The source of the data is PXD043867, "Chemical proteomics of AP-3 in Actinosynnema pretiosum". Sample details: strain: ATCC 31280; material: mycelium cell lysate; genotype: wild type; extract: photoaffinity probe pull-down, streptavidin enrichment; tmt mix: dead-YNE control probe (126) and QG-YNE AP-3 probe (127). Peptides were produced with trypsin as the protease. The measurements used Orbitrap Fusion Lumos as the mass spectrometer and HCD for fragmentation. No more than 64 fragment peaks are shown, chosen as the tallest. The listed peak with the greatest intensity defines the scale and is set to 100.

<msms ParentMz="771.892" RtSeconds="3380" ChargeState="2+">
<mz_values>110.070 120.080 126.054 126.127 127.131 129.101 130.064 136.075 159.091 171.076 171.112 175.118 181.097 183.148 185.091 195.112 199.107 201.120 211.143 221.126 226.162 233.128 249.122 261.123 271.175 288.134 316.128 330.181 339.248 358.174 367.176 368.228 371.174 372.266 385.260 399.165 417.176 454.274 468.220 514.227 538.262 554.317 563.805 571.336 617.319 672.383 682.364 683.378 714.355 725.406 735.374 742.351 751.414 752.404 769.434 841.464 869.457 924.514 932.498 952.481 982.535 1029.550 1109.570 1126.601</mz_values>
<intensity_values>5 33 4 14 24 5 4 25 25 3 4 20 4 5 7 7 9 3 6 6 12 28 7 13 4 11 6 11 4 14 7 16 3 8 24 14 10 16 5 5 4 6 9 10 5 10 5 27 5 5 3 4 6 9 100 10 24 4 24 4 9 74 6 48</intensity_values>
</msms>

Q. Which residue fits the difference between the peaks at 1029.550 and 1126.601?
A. Observed 97.051, residue mass 97.053, matched to proline (P).

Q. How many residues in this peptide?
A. It has 13 residues.

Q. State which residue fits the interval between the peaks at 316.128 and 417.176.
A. Gap: 101.048 | Match: threonine (T) | Residue mass: 101.048

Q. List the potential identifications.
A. [Gln->pyro-Glu]-QGFTPPYPTWPIR, 99%

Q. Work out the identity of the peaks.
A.
- imm(F), 120.080
- imm(Y), 136.075
- imm(W), 159.091
- int TP-CO, 171.112
- y1, 175.118
- int TP-H2O, 181.097
- int PI-CO, 183.148
- int PP, 195.112
- int TP, 199.107
- int PI, 211.143
- int FT-CO, 221.126
- int PY-CO, 233.128
- int FT, 249.122
- int PY, 261.123
- y2-NH3, 271.175
- a3, 288.134
- b3, 316.128
- int PPY, 358.174
- y3-NH3, 368.228
- b4-H2O, 399.165
- b4, 417.176
- b5, 514.227
- y9++, 563.805
- y4, 571.336
- y5, 672.383
- int PPYPTW, 742.351
- y6-NH3, 752.404
- y6, 769.434
- y7, 932.498
- y8, 1029.550
- y9-NH3, 1109.570
- y9, 1126.601

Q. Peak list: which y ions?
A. y1, y4, y5, y6, y7, y8 and y9.

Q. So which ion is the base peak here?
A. It is y6 at m/z 769.434: the last 6 residues (PTWPIR), charge 1+.

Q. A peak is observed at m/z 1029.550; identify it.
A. The m/z 1029.550 peak is y8, meaning the last 8 residues (PYPTWPIR), charge 1+.

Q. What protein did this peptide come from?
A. DUF87 domain-containing protein (KCV87_11965, A0AA45LBI1), residues 340 to 352.